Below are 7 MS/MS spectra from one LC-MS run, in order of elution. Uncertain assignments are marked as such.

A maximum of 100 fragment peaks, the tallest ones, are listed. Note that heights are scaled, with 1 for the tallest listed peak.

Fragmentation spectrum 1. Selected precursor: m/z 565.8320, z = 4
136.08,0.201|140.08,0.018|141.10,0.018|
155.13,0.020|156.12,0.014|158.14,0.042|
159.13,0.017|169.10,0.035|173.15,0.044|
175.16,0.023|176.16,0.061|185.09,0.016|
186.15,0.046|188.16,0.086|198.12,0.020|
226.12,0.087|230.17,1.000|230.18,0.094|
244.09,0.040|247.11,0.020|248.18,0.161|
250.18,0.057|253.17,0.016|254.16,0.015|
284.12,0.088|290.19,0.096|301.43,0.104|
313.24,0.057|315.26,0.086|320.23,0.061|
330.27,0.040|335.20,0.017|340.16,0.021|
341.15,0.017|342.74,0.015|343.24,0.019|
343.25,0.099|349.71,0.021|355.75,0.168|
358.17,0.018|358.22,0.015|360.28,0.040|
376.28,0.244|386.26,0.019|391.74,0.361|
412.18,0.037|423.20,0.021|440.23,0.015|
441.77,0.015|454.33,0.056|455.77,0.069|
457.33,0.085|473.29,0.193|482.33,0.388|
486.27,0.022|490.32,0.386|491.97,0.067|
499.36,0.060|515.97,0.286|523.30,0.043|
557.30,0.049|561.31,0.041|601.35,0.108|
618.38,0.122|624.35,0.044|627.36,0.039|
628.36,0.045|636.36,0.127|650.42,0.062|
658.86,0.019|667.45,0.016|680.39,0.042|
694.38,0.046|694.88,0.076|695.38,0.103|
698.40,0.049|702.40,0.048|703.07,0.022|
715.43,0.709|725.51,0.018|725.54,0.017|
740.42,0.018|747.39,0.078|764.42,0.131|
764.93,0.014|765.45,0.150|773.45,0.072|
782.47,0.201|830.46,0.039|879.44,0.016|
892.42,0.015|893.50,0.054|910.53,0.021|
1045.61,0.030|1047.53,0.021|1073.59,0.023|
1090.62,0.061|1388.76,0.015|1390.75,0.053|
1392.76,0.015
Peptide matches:
#1 (tmt)-IRPADQYK(tmt)DPQNK(tmt) - 0.99
Peak identities: 376.28: y1+ | 490.32: y2+ | 618.38: y3+ | 715.43: y4+ | 358.22: y4++ | 830.46: y5+ | 343.25: b1+ | 499.36: b2+ | 250.18: b2++ | 667.45: b4+ | 782.47: b5+ | 391.74: b5++ | 910.53: b6+ | 455.77: b6++ | 1073.59: b7+ | 773.45: b9++ | 515.97: b9+++ | 473.29: y2-NH3+ | 601.35: y3-NH3+ | 698.40: y4-NH3+ | 349.71: y4-NH3++ | 482.33: b2-NH3+ | 290.19: b3-NH3++ | 650.42: b4-NH3+ | 765.45: b5-NH3+ | 893.50: b6-NH3+ | 764.93: b9-NH3++ | 315.26: a1+ | 1045.61: a7+ | 141.10: PA-CO internal | 169.10: PA internal | 198.12: PQ-CO internal | 226.12: PQ internal | 244.09: DQ internal | 254.16: RP internal | 284.12: PAD internal | 340.16: PQN internal | 341.15: DPQ internal | 412.18: PADQ internal | 440.23: RPAD internal | 636.36: YK(tmt)D internal | 764.42: DQYK(tmt) internal | 136.08: imm Y | 230.17: whole tag

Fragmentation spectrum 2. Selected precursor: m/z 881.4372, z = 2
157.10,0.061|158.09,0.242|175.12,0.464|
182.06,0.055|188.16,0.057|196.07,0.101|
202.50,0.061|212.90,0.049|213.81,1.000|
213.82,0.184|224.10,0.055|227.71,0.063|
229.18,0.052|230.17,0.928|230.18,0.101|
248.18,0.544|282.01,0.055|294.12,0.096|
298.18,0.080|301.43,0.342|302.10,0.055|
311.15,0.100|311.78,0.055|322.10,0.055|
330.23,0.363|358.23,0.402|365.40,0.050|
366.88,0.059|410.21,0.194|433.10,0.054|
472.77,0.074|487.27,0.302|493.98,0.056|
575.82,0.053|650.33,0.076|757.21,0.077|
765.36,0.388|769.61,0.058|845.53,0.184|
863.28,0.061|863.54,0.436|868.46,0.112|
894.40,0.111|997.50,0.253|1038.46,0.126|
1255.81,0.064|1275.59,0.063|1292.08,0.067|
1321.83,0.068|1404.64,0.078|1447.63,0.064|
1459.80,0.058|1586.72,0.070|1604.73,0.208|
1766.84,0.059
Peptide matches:
#1 (tmt)-QEYDESGPSIVH(ox)R - 0.70
#2 another sequence or form - 0.30
Peak identities: 175.12: y1+ | 868.46: y8+ | 997.50: y9+ | 1275.59: y11+ | 1404.64: y12+ | 358.23: b1+ | 487.27: b2+ | 650.33: b3+ | 765.36: b4+ | 894.40: b5+ | 1038.46: b7+ | 158.09: y1-NH3+ | 311.15: y2-NH3+ | 410.21: y3-NH3+ | 330.23: a1+ | 298.18: PSI internal | 230.17: whole tag

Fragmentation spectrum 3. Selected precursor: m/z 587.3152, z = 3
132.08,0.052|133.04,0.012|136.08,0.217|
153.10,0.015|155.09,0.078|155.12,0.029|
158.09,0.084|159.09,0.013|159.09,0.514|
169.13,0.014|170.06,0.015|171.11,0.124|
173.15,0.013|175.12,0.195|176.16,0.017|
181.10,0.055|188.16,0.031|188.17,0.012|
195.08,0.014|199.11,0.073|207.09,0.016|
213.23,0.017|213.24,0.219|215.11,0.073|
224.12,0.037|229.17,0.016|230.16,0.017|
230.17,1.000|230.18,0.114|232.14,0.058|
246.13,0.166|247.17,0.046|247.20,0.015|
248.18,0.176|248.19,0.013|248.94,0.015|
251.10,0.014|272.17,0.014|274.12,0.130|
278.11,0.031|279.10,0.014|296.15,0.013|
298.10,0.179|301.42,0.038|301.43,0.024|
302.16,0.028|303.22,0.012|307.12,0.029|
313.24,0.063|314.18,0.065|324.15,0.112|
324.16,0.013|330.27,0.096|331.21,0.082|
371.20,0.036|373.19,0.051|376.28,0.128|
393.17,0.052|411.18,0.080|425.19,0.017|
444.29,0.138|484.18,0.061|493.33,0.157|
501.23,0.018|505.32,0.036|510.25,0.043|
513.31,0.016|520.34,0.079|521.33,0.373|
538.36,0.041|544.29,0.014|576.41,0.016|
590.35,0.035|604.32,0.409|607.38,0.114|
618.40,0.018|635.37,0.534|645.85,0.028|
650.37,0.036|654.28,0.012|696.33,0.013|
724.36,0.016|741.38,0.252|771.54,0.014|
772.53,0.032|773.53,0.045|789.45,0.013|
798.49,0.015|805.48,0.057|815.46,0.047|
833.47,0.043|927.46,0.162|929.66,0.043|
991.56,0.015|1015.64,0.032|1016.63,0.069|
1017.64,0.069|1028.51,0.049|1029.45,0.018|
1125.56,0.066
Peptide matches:
#1 K(tmt)YNPTWHC(cam)IVGR - 0.98
Peak identities: 175.12: y1+ | 232.14: y2+ | 331.21: y3+ | 444.29: y4+ | 604.32: y5+ | 741.38: y6+ | 371.20: y6++ | 927.46: y7+ | 1028.51: y8+ | 1125.56: y9+ | 521.33: b2+ | 635.37: b3+ | 833.47: b5+ | 158.09: y1-NH3+ | 215.11: y2-NH3+ | 314.18: y3-NH3+ | 724.36: y6-NH3+ | 815.46: b5-H2O+ | 330.27: a1+ | 493.33: a2+ | 607.38: a3+ | 805.48: a5+ | 171.11: PT-CO internal | 181.10: PT-H2O internal | 199.11: PT internal | 246.13: C(cam)I-CO internal | 274.12: C(cam)I internal | 278.11: YN internal | 296.15: WH-CO internal | 298.10: HC(cam) internal | 324.15: WH internal | 373.19: C(cam)IV internal | 411.18: HC(cam)I internal | 425.19: TWH internal | 484.18: WHC(cam) internal | 510.25: HC(cam)IV internal | 133.04: imm C(cam) | 136.08: imm Y | 159.09: imm W | 230.17: whole tag

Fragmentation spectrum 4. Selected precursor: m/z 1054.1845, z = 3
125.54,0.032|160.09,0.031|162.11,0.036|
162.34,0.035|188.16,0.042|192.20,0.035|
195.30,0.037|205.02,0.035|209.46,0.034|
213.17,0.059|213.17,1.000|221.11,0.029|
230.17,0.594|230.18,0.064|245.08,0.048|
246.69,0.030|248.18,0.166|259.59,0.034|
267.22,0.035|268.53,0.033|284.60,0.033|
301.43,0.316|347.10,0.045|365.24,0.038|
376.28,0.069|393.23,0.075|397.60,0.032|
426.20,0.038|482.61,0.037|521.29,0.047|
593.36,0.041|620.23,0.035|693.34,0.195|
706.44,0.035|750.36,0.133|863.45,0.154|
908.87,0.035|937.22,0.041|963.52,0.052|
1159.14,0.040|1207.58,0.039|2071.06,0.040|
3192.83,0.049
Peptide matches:
#1 (tmt)-YQGDGIVEDDEETMENNEEK(tmt)K(tmt) with an M+1 precursor - 0.85
#2 another sequence or form - 0.15
Peak identities: 376.28: y1+ | 393.23: b1+ | 521.29: b2+ | 693.34: b4+ | 750.36: b5+ | 863.45: b6+ | 365.24: a1+ | 230.17: whole tag

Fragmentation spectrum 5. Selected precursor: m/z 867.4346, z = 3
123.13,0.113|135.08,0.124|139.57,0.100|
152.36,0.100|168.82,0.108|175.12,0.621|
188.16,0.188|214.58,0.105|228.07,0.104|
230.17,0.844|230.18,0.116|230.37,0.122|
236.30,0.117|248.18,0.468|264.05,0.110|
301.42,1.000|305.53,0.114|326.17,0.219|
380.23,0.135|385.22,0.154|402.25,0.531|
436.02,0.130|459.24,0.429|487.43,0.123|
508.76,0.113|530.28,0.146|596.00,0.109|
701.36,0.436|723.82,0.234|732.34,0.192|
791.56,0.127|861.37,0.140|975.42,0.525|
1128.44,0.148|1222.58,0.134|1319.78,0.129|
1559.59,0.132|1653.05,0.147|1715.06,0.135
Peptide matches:
#1 (tmt)-NDSGEENVPLDLTREPSDNLR with an M+1 precursor - 0.90
Peak identities: 175.12: y1+ | 402.25: y3+ | 701.36: y6+ | 459.24: b2+ | 732.34: b5+ | 861.37: b6+ | 975.42: b7+ | 385.22: y3-NH3+ | 326.17: PLD internal | 230.17: whole tag

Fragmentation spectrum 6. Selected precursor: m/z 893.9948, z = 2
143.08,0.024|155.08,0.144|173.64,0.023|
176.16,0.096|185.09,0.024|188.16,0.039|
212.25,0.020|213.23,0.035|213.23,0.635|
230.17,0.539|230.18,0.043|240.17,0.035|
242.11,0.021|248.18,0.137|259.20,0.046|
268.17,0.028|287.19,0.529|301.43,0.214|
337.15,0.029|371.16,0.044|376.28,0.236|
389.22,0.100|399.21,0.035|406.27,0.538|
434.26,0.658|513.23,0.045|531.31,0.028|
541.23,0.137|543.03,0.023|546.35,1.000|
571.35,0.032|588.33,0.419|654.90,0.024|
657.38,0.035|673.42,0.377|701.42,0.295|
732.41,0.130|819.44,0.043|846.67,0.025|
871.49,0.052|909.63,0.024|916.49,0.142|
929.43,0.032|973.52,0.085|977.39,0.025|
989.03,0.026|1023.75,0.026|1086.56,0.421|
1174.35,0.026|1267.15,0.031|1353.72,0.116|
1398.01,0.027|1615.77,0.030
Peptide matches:
#1 (tmt)-GFPGLP(ox)GPSGEP(ox)GK(tmt) - 0.75
#2 another sequence or form - 0.25
Peak identities: 376.28: y1+ | 546.35: y3+ | 732.41: y5+ | 819.44: y6+ | 916.49: y7+ | 973.52: y8+ | 1086.56: y9+ | 1353.72: y12+ | 287.19: b1+ | 434.26: b2+ | 531.31: b3+ | 588.33: b4+ | 701.42: b5+ | 871.49: b7+ | 657.38: y4-H2O+ | 259.20: a1+ | 406.27: a2+ | 673.42: a5+ | 155.08: PG internal | 185.09: PS internal | 242.11: GPS internal | 268.17: PGL internal | 371.16: PSGE internal | 541.23: P(ox)GPSGE internal | 230.17: whole tag

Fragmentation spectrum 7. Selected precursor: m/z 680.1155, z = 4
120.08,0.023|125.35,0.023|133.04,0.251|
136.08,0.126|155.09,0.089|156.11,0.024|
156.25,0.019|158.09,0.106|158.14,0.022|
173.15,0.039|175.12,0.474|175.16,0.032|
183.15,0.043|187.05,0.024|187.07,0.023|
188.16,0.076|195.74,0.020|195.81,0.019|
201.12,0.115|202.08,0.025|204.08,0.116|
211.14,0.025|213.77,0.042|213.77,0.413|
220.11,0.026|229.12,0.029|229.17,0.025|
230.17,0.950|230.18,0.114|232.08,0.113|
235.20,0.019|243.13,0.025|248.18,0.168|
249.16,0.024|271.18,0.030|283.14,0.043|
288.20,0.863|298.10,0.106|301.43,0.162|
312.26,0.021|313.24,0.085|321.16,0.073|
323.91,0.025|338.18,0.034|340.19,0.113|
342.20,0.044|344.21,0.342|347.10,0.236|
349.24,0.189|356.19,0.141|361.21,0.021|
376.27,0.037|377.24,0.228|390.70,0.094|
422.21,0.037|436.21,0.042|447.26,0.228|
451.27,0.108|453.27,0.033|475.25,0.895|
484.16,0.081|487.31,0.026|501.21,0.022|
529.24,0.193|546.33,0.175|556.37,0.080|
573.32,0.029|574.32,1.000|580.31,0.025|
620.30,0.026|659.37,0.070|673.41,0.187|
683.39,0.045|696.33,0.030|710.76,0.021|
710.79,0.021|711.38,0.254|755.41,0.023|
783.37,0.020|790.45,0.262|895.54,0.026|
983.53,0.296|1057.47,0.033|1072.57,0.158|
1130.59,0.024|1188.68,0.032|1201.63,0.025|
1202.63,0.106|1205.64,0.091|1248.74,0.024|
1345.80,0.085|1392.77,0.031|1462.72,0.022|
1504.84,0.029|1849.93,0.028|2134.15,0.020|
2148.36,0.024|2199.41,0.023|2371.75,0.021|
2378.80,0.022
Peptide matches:
#1 (tmt)-NMVHC(cam)ADLSNPTK(tmt)PLELYR with an M+1 precursor - 0.98
Peak identities: 175.12: y1+ | 338.18: y2+ | 451.27: y3+ | 580.31: y4+ | 790.45: y6+ | 1248.74: y8+ | 1345.80: y9+ | 673.41: y9++ | 344.21: b1+ | 475.25: b2+ | 574.32: b3+ | 711.38: b4+ | 356.19: b4++ | 436.21: b5++ | 1057.47: b7+ | 529.24: b7++ | 158.09: y1-NH3+ | 321.16: y2-NH3+ | 620.30: b9-H2O++ | 447.26: a2+ | 546.33: a3+ | 683.39: a4+ | 183.15: PL-CO internal | 187.07: AD internal | 201.12: LS internal | 202.08: SN internal | 204.08: C(cam)A-CO internal | 211.14: PL internal | 229.12: DL internal | 232.08: C(cam)A internal | 243.13: LE internal | 298.10: HC(cam) internal | 340.19: PLE internal | 347.10: C(cam)AD internal | 453.27: PLEL internal | 484.16: HC(cam)AD internal | 556.37: PTK(tmt) internal | 895.54: PTK(tmt)PLE internal | 133.04: imm C(cam) | 136.08: imm Y | 230.17: whole tag

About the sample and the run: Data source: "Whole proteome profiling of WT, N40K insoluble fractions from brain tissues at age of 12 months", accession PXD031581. Origin (species): Mus musculus. Conditions of this sample: run type: fraction series; material: hippocampus; time: 12 months of age; extract: RIPA-insoluble fraction (8 M urea, 2% SDS); tmt mix: wild type and N40K transgenic; fraction: 15. Enzyme: trypsin. MS2 spectra: HCD, acquired on Q Exactive HF.